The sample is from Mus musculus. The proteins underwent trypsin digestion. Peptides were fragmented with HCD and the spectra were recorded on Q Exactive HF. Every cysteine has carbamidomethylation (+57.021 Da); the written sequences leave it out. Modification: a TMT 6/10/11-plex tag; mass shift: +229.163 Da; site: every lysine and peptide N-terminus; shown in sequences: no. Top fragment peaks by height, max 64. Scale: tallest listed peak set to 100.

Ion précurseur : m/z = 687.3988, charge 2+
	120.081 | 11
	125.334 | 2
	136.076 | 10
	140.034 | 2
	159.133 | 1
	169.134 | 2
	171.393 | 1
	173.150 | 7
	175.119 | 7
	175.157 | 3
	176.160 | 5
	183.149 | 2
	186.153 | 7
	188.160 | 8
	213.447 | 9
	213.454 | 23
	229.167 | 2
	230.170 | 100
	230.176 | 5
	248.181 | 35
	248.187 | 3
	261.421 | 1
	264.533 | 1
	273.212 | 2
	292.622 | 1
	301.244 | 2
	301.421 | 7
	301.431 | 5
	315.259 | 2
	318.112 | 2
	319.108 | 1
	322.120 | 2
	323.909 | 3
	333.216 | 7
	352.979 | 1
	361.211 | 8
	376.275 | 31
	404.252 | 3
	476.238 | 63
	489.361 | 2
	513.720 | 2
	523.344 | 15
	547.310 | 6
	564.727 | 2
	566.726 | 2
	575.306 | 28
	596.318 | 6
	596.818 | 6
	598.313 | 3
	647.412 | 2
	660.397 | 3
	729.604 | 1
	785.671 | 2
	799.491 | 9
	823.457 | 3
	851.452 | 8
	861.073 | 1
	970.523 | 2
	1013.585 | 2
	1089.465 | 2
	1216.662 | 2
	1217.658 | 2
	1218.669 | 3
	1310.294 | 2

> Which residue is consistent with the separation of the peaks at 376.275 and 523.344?
The observed gap, 147.069, agrees with the residue mass of phenylalanine (F), 147.068.

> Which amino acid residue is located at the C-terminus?
Lysine (K)

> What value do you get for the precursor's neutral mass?
The expression (m/z − 1.00728) × 2 evaluates to 1372.783 Da.

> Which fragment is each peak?
376.275 (y(1) +K), 523.344 (y(2) +F), 799.491 (y(4) +LY), 1013.585 (y(6) +DV), 361.211 (b(1) +M), 476.238 (b(2) +D), 575.306 (b(3) +V), 851.452 (b(5) +LY), 333.216 (a(1)), 547.310 (a(3)), 823.457 (a(5)), 120.081 (imm F), 136.076 (imm Y), 230.170 (cleaved tag)

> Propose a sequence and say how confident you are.
MDVLYFK [0.95]

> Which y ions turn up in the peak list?
y1, y2, y4 and y6.

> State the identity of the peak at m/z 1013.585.
The peak at m/z 1013.585 is y(6): the last 6 residues (DVLYFK), charge 1+.

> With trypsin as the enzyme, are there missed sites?
No site was missed.

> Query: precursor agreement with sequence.
theoretical_mz=687.3988; error=0.0 ppm.